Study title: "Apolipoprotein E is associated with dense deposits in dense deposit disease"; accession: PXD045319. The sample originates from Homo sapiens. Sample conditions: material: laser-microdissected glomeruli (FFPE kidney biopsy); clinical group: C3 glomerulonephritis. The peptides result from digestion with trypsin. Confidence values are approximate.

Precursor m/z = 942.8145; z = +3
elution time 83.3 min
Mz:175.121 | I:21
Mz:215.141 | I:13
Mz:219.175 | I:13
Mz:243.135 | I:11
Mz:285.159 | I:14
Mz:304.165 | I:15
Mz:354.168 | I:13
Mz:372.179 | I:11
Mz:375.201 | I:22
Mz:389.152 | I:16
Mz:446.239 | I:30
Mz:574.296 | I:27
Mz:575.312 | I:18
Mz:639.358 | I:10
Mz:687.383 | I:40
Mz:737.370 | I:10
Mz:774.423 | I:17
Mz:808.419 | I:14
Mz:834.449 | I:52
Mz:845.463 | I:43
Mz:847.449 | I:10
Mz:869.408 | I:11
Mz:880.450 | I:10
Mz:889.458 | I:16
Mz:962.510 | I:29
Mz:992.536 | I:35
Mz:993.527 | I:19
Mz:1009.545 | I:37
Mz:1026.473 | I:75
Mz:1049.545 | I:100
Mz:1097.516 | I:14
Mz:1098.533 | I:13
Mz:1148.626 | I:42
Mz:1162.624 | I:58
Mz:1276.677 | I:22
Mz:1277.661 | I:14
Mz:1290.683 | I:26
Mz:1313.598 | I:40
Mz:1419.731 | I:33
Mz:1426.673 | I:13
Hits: no peptide assigned
Neutral mass: 2825.422 Da